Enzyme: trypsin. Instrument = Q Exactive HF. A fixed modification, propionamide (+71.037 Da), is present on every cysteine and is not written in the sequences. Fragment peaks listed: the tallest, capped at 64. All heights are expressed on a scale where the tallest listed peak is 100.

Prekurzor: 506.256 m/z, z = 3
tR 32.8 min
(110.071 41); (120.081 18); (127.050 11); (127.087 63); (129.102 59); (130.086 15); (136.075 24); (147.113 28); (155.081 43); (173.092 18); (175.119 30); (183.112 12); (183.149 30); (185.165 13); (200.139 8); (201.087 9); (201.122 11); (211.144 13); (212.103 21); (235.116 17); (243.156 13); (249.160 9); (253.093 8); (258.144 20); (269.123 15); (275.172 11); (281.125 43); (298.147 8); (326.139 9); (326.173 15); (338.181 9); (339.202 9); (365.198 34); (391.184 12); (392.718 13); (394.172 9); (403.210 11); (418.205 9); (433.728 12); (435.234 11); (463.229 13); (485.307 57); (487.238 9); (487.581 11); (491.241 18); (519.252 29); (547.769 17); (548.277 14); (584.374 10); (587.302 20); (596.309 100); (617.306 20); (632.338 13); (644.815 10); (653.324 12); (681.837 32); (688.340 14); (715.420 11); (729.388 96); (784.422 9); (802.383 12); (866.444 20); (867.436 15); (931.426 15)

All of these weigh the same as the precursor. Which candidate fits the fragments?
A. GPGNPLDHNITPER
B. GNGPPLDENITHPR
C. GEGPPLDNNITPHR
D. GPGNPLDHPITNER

Answer: D
The number of matched b and y ions is 11 for A, 5 for B, 1 for C and 14 for D.

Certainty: 0.99
Ions assigned:
110.071 → imm. H
127.087 → a2
155.081 → b2
175.119 → y1
183.149 → int(PL-CO)
211.144 → int(PL)
212.103 → b3
235.116 → int(HP)
253.093 → int(DH)
269.123 → int(PGN)
326.173 → int(PLD)
365.198 → y6 2+
418.205 → y3
433.728 → y7 2+
463.229 → int(PLDH)
491.241 → y8 2+
519.252 → y4
587.302 → y10-H2O 2+
596.309 → y10 2+
632.338 → y5
644.815 → y11-NH3 2+
653.324 → y11 2+
681.837 → y12 2+
729.388 → y6
866.444 → y7
Probable co-eluting peptide: RVM(ox)VDANEVPIQK [z=3] - y1 147.113, y2 275.172, b3 403.210, y4 485.307, y5 584.374, b5 617.306, b6 688.340, b7 802.383, b8 931.426